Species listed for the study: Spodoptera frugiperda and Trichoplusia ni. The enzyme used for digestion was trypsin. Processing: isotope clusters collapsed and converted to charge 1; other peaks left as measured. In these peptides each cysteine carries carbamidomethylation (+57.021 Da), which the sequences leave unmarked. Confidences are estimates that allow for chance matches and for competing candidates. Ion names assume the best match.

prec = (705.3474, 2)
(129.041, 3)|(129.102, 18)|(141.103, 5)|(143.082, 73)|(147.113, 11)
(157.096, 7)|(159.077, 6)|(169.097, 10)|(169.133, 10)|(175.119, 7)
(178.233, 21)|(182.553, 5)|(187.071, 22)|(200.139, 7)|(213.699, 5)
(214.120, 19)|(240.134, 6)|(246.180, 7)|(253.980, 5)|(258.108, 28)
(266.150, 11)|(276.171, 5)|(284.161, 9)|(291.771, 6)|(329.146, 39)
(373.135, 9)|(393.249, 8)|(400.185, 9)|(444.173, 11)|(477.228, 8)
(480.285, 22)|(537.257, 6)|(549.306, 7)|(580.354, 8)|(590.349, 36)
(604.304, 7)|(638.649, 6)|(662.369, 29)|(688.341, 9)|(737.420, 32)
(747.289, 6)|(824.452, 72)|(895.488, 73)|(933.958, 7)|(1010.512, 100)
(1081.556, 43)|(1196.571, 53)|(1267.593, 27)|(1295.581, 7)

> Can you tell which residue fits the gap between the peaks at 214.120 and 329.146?
A difference of 115.026 is observed; it matches aspartate (D), residue mass 115.027.

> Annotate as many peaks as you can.
* 129.102 = y1-H2O
* 143.082 = b2
* 147.113 = y1
* 159.077 = int. AS
* 187.071 = int. AD
* 214.120 = b3
* 246.180 = y2
* 258.108 = int. AAD
* 329.146 = b4
* 373.135 = int. ADAD
* 393.249 = y3
* 400.185 = b5
* 480.285 = y4
* 737.420 = y7
* 824.452 = y8
* 895.488 = y9
* 1010.512 = y10
* 1081.556 = y11
* 1196.571 = y12
* 1267.593 = y13

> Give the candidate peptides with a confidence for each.
AAADADASGTVSFVK - 99%

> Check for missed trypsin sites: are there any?
Zero missed sites.

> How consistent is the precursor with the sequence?
The error is -2.3 ppm relative to the theoretical m/z of 705.3490.

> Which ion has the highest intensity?
m/z 1010.512 is due to y10, that is, the last 10 residues (DASGTVSFVK), charge 1+.